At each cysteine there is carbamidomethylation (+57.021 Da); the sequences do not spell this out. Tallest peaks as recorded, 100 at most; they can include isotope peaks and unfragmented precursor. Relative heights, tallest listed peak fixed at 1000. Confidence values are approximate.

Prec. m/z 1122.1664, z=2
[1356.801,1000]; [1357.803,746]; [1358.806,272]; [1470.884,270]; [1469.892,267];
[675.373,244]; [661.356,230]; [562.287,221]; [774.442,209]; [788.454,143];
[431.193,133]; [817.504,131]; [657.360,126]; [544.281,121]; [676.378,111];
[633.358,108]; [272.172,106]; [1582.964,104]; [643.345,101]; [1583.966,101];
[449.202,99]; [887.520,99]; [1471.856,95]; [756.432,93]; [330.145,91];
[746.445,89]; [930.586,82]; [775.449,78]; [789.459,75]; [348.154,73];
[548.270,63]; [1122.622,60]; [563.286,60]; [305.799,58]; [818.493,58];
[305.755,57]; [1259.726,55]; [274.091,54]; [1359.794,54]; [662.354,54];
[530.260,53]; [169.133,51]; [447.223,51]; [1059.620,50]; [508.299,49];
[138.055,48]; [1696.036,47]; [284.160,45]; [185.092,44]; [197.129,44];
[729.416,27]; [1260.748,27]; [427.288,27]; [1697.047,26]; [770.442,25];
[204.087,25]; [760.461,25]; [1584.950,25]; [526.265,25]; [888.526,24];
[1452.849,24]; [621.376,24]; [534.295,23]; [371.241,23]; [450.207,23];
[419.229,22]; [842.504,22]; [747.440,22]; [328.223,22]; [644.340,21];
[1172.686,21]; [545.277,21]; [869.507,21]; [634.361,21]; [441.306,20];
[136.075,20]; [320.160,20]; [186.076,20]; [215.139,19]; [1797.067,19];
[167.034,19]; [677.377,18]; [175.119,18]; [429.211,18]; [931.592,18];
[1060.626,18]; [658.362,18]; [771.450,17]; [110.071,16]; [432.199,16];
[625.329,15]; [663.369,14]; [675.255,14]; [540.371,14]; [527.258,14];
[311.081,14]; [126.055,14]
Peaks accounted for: 110.07 H immonium, 136.08 Y immonium, 169.13 a(2), 175.12 y(1), 185.09 internal PS, 197.13 b(2), 215.14 internal TL, 272.17 y(2), 284.16 b(3), 328.22 internal TLI, 330.15 internal PSY-H2O, 348.15 internal PSY, 371.24 y(3), 419.23 a(4), 429.21 b(4)-H2O, 441.31 internal TLIL, 447.22 b(4), 449.20 internal PSYT, 450.21 internal PSYT isotope, 508.30 y(4), 530.26 b(5)-H2O, 548.27 b(5), 562.29 internal PSYTL, 563.29 internal PSYTL isotope, 621.38 y(5), 633.36 a(6), 634.36 a(6) isotope, 643.35 b(6)-H2O, 661.36 b(6), 662.35 b(6) isotope, 675.37 internal PSYTLI, 676.38 internal PSYTLI isotope, 677.38 internal PSYTLI 2nd isotope, 746.45 a(7), 756.43 b(7)-H2O, 774.44 b(7), 775.45 b(7) isotope, 817.50 y(7), 869.51 b(8)-H2O, 887.52 b(8), 888.53 b(8) isotope, 930.59 y(8), 931.59 y(8) isotope, 1059.62 y(9), 1060.63 y(9) isotope, 1356.80 y(12), 1357.80 y(12) isotope, 1358.81 y(12) 2nd isotope, 1452.85 y(13)-NH3, 1469.89 y(13), 1470.88 y(13) isotope, 1582.96 y(14), 1583.97 y(14) isotope, 1696.04 y(15), 1697.05 y(15) isotope
Peptide: VPSYTLILPSLELPVLHVPR
ID confidence: confident
Modified residues: none
Elemental formula: C107H175N25O27
Error: +4.2 ppm
Explained intensity: 78%
Backbone bonds with an ion: 15 of 19
Protein: Apolipoprotein B-100 (APOB, P04114)
Residues: 3292-3311
Order taken from the database: V1-P2, P9-L11, P14-V15

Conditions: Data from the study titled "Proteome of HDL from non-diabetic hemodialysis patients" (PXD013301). Origin (species): Homo sapiens. Conditions of this sample: material: HDL from plasma; clinical group: hemodialysis, non-diabetic. Digestion: trypsin. The mass spectrometer was Q Exactive.